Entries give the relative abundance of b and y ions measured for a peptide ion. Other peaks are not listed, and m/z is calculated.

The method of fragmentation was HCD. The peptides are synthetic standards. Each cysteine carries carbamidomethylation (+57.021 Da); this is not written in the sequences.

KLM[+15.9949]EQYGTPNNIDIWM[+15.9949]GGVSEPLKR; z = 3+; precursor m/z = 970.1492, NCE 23
    moz:175.12 | ab:0.325 | label:y1
    moz:513.35 | ab:0.703 | label:y4
    moz:638.33 | ab:0.915 | label:y11++
    moz:646.80 | ab:0.385 | label:b11++
    moz:694.87 | ab:0.610 | label:y12++
    moz:703.34 | ab:0.387 | label:b12++
    moz:729.43 | ab:0.713 | label:y6
    moz:752.38 | ab:0.561 | label:y13++
    moz:760.86 | ab:0.388 | label:b13++
    moz:809.39 | ab:0.416 | label:b6
    moz:817.40 | ab:0.365 | label:b14++
    moz:828.49 | ab:0.283 | label:y7
    moz:942.54 | ab:1.000 | label:y9
    moz:967.46 | ab:0.979 | label:b8
    moz:983.96 | ab:0.463 | label:b16++
    moz:1050.53 | ab:0.338 | label:y19++
    moz:1089.57 | ab:0.620 | label:y10
    moz:1196.09 | ab:0.285 | label:y21++
    moz:1275.65 | ab:0.524 | label:y11

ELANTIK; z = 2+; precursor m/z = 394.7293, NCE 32
    moz:147.11 | ab:0.593 | label:y1
    moz:243.13 | ab:0.158 | label:b2
    moz:260.20 | ab:0.224 | label:y2
    moz:330.21 | ab:0.030 | label:y6++
    moz:361.24 | ab:0.254 | label:y3
    moz:475.29 | ab:0.338 | label:y4
    moz:546.32 | ab:1.000 | label:y5
    moz:659.41 | ab:0.059 | label:y6

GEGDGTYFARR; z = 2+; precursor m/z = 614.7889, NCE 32
    moz:175.12 | ab:0.139 | label:y1
    moz:187.07 | ab:0.102 | label:b2
    moz:244.09 | ab:0.029 | label:b3
    moz:331.22 | ab:0.004 | label:y2
    moz:356.70 | ab:0.024 | label:y5++
    moz:359.12 | ab:0.021 | label:b4
    moz:402.26 | ab:0.016 | label:y3
    moz:407.22 | ab:0.018 | label:y6++
    moz:416.14 | ab:0.004 | label:b5
    moz:435.73 | ab:1.000 | label:y7++
    moz:493.25 | ab:0.023 | label:y8++
    moz:517.19 | ab:0.005 | label:b6
    moz:521.76 | ab:0.315 | label:y9++
    moz:549.33 | ab:0.024 | label:y4
    moz:586.28 | ab:0.020 | label:y10++
    moz:712.39 | ab:0.021 | label:y5
    moz:813.44 | ab:0.014 | label:y6
    moz:870.46 | ab:0.017 | label:y7
    moz:1042.51 | ab:0.007 | label:y9
    moz:1054.46 | ab:0.058 | label:b10

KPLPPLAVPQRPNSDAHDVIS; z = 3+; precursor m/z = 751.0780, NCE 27
    moz:110.07 | ab:0.146 | label:immonium H
    moz:219.13 | ab:0.167 | label:y2
    moz:226.15 | ab:0.319 | label:b2
    moz:339.24 | ab:0.756 | label:b3
    moz:436.29 | ab:0.087 | label:b4
    moz:570.29 | ab:0.080 | label:y5
    moz:599.38 | ab:0.075 | label:b11++
    moz:641.33 | ab:0.112 | label:y6
    moz:717.47 | ab:0.066 | label:b7
    moz:718.35 | ab:0.093 | label:y13++
    moz:805.95 | ab:0.438 | label:b15++
    moz:816.53 | ab:0.094 | label:b8
    moz:841.47 | ab:0.390 | label:b16++
    moz:908.47 | ab:0.111 | label:y17++
    moz:910.00 | ab:0.158 | label:b17++
    moz:957.00 | ab:1.000 | label:y18++
    moz:967.52 | ab:0.264 | label:b18++
    moz:1013.54 | ab:0.127 | label:y19++
    moz:1017.05 | ab:0.276 | label:b19++
    moz:1062.07 | ab:0.111 | label:y20++
    moz:1435.69 | ab:0.134 | label:y13

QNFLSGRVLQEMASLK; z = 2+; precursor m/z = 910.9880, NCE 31
    moz:147.11 | ab:0.151 | label:y1
    moz:243.11 | ab:0.039 | label:b2
    moz:260.20 | ab:0.129 | label:y2
    moz:347.23 | ab:0.175 | label:y3
    moz:390.18 | ab:0.268 | label:b3
    moz:418.27 | ab:0.111 | label:y4
    moz:549.31 | ab:0.051 | label:y5
    moz:636.84 | ab:0.145 | label:b11++
    moz:737.88 | ab:0.094 | label:b13++
    moz:781.39 | ab:0.047 | label:b14++
    moz:902.48 | ab:1.000 | label:b8
    moz:1015.57 | ab:0.082 | label:b9
    moz:1272.67 | ab:0.100 | label:b11
    moz:1403.71 | ab:0.035 | label:b12
    moz:1474.75 | ab:0.076 | label:b13
    moz:1561.78 | ab:0.042 | label:b14

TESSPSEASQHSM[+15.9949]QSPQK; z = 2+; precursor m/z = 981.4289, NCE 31
    moz:147.11 | ab:0.093 | label:y1
    moz:231.10 | ab:0.724 | label:b2
    moz:275.17 | ab:0.159 | label:y2
    moz:318.13 | ab:0.213 | label:b3
    moz:372.22 | ab:0.957 | label:y3
    moz:459.26 | ab:0.273 | label:y4
    moz:587.31 | ab:0.125 | label:y5
    moz:779.35 | ab:1.000 | label:y14++
    moz:821.38 | ab:0.363 | label:y7
    moz:822.87 | ab:0.191 | label:y15++
    moz:866.38 | ab:0.361 | label:y16++
    moz:958.44 | ab:0.393 | label:y8
    moz:1141.48 | ab:0.086 | label:b11
    moz:1173.53 | ab:0.396 | label:y10
    moz:1244.57 | ab:0.349 | label:y11
    moz:1503.60 | ab:0.113 | label:b14
    moz:1557.70 | ab:0.234 | label:y14

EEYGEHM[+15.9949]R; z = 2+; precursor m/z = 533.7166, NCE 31
    moz:175.12 | ab:0.331 | label:y1
    moz:259.09 | ab:0.516 | label:b2
    moz:322.15 | ab:0.208 | label:y2
    moz:323.14 | ab:0.212 | label:y5++
    moz:404.67 | ab:1.000 | label:y6++
    moz:459.21 | ab:0.389 | label:y3
    moz:469.20 | ab:0.093 | label:y7++
    moz:588.26 | ab:0.153 | label:y4
    moz:645.28 | ab:0.665 | label:y5
    moz:808.34 | ab:0.701 | label:y6
    moz:937.38 | ab:0.043 | label:y7

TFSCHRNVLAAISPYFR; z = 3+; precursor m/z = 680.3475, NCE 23
    moz:175.12 | ab:0.027 | label:y1
    moz:249.12 | ab:0.087 | label:b2
    moz:291.66 | ab:0.052 | label:y4++
    moz:335.17 | ab:0.024 | label:y5++
    moz:395.18 | ab:0.014 | label:b6++
    moz:452.20 | ab:0.070 | label:b7++
    moz:501.73 | ab:0.538 | label:b8++
    moz:558.27 | ab:0.756 | label:b9++
    moz:582.30 | ab:0.363 | label:y4
    moz:593.79 | ab:0.709 | label:b10++
    moz:629.31 | ab:1.000 | label:b11++
    moz:669.34 | ab:0.687 | label:y5
    moz:685.85 | ab:0.401 | label:b12++
    moz:703.90 | ab:0.073 | label:y12++
    moz:729.37 | ab:0.273 | label:b13++
    moz:772.43 | ab:0.099 | label:y13++
    moz:782.42 | ab:0.355 | label:y6
    moz:852.44 | ab:0.060 | label:y14++
    moz:853.46 | ab:0.386 | label:y7
    moz:895.96 | ab:0.417 | label:y15++
    moz:924.49 | ab:0.534 | label:y8
    moz:1037.58 | ab:0.174 | label:y9
    moz:1115.54 | ab:0.026 | label:b9

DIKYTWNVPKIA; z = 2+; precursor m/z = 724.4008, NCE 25
    moz:203.14 | ab:0.243 | label:y2
    moz:229.12 | ab:0.113 | label:b2
    moz:331.23 | ab:0.087 | label:y3
    moz:357.21 | ab:0.104 | label:b3
    moz:428.29 | ab:1.000 | label:y4
    moz:520.28 | ab:0.194 | label:b4
    moz:527.36 | ab:0.073 | label:y5
    moz:610.35 | ab:0.631 | label:y10++
    moz:621.32 | ab:0.095 | label:b5
    moz:641.40 | ab:0.125 | label:y6
    moz:666.89 | ab:0.458 | label:y11++
    moz:679.88 | ab:0.719 | label:b11++
    moz:827.48 | ab:0.115 | label:y7
    moz:928.53 | ab:0.254 | label:y8
    moz:1020.51 | ab:0.702 | label:b8
    moz:1091.59 | ab:0.548 | label:y9
    moz:1219.68 | ab:0.113 | label:y10

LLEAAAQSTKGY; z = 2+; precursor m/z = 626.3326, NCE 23
    moz:182.08 | ab:0.150 | label:y1
    moz:227.18 | ab:0.917 | label:b2
    moz:239.10 | ab:0.364 | label:y2
    moz:342.17 | ab:0.027 | label:y6++
    moz:356.22 | ab:0.384 | label:b3
    moz:367.20 | ab:0.210 | label:y3
    moz:377.69 | ab:0.009 | label:y7++
    moz:413.21 | ab:0.022 | label:y8++
    moz:427.26 | ab:0.263 | label:b4
    moz:448.73 | ab:0.011 | label:y9++
    moz:468.25 | ab:0.131 | label:y4
    moz:498.29 | ab:0.322 | label:b5
    moz:507.28 | ab:0.057 | label:b10++
    moz:513.25 | ab:0.230 | label:y10++
    moz:535.80 | ab:0.165 | label:b11++
    moz:555.28 | ab:0.391 | label:y5
    moz:569.33 | ab:0.223 | label:b6
    moz:569.79 | ab:0.102 | label:y11++
    moz:683.34 | ab:0.339 | label:y6
    moz:697.39 | ab:0.153 | label:b7
    moz:754.37 | ab:0.669 | label:y7
    moz:784.42 | ab:0.065 | label:b8
    moz:825.41 | ab:0.524 | label:y8
    moz:885.47 | ab:0.072 | label:b9
    moz:896.45 | ab:0.537 | label:y9
    moz:1013.56 | ab:0.164 | label:b10
    moz:1025.49 | ab:1.000 | label:y10
    moz:1070.58 | ab:0.105 | label:b11
    moz:1138.57 | ab:0.091 | label:y11

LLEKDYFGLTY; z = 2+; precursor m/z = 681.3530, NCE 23
    moz:182.08 | ab:0.248 | label:y1
    moz:227.18 | ab:0.187 | label:b2
    moz:283.13 | ab:1.000 | label:y2
    moz:356.22 | ab:0.038 | label:b3
    moz:396.21 | ab:0.030 | label:y3
    moz:453.23 | ab:0.046 | label:y4
    moz:483.75 | ab:0.044 | label:b8++
    moz:484.31 | ab:0.012 | label:b4
    moz:540.29 | ab:0.219 | label:b9++
    moz:590.82 | ab:0.623 | label:b10++
    moz:599.34 | ab:0.023 | label:b5
    moz:600.30 | ab:0.051 | label:y5
    moz:624.81 | ab:0.018 | label:y10++
    moz:762.40 | ab:0.071 | label:b6
    moz:878.39 | ab:0.010 | label:y7
    moz:909.47 | ab:0.188 | label:b7
    moz:966.49 | ab:0.247 | label:b8
    moz:1006.49 | ab:0.064 | label:y8
    moz:1079.58 | ab:0.917 | label:b9
    moz:1135.53 | ab:0.235 | label:y9
    moz:1180.62 | ab:0.197 | label:b10
    moz:1248.61 | ab:0.025 | label:y10